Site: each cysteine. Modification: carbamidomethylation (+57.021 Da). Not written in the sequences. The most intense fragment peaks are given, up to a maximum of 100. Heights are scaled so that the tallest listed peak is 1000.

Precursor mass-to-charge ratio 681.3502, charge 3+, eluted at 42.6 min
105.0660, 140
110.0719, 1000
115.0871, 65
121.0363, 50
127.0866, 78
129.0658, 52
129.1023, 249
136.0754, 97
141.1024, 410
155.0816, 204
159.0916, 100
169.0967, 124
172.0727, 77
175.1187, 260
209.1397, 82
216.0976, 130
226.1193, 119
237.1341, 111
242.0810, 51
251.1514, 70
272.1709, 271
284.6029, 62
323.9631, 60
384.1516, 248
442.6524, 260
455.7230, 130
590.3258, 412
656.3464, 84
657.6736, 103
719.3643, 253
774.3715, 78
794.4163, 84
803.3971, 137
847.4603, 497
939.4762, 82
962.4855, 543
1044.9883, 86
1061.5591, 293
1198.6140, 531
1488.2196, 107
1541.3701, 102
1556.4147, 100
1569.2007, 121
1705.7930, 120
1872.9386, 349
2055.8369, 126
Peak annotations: 110.0719 immonium H, 127.0866 PG-CO internal, 136.0754 immonium Y, 141.1024 a2, 155.0816 PG internal, 169.0967 b2, 172.0727 GN internal, 175.1187 y1, 209.1397 HV-CO internal, 226.1193 b3, 237.1341 HV internal, 251.1514 LH internal, 384.1516 PGND internal, 590.3258 y6, 656.3464 y12 2+, 719.3643 y7, 794.4163 y14 2+, 847.4603 y8, 962.4855 y9, 1061.5591 y10, 1198.6140 y11
Best candidate: APGNDYLLHVDKETGVTGR [almost certain]
Monoisotopic mass: 2041.0229 Da
Error: +2.9 ppm
Explained intensity: 64%
Source protein: 34 kDa membrane antigen (HMPREF9195_02240, A0AA87NND5)
Location: 169-187
Neutral mass: 2041.029 Da

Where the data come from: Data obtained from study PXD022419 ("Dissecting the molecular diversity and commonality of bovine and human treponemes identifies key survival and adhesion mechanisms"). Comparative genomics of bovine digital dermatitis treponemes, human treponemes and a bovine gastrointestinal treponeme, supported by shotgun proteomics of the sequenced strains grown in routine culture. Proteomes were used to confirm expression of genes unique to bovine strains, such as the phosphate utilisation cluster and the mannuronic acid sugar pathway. The sample: material: cell pellet. Protease for the digest: trypsin. Spectrometer: Q Exactive.